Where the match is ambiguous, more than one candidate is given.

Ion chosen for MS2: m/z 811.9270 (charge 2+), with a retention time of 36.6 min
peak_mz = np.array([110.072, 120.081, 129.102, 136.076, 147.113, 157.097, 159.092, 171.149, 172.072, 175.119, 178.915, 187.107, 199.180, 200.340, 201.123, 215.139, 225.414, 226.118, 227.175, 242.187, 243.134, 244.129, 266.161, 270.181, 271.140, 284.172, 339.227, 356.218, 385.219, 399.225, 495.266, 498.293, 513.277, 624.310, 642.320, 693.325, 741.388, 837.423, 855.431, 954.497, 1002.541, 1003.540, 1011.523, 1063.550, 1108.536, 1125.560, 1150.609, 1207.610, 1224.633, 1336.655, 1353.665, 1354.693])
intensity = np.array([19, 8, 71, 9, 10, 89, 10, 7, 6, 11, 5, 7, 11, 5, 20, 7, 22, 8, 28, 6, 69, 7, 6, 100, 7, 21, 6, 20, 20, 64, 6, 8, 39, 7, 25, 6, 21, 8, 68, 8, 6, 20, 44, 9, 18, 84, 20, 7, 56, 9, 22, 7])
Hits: {"(carb)-ILEVNGVNVEGATHK": 0.90}
Theoretical neutral mass: 1621.8424 Da
Error: -1.8 ppm
Matched intensity: 79%
Cleavages seen: 13 of 14
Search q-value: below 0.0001
Source protein: Sorting nexin-27 (Snx27, Q3UHD6)
Residues: 99-113
Neutral mass: 1621.839 Da
Matched peaks:
110.07  imm. H
129.10  a1
147.11  y1
157.10  b1
172.07  internal-NG
215.14  internal-LE-28
242.19  a2
243.13  internal-LE
266.16  y2-18
270.18  b2
271.14  internal-VNG
284.17  y2
385.22  y3
399.23  b3
495.27  y5-18
498.29  b4
513.28  y5
624.31  y6-18
642.32  y6
741.39  y7
837.42  y8-18
855.43  y8
954.50  y9
1011.52  y10
1108.54  y11-17
1125.56  y11
1207.61  y12-17
1224.63  y12
1336.66  y13-17
1353.67  y13

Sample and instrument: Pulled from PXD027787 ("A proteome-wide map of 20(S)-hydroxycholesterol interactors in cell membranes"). Organism of origin: Mus musculus. Digestion of the proteins employed trypsin. The method of fragmentation was HCD.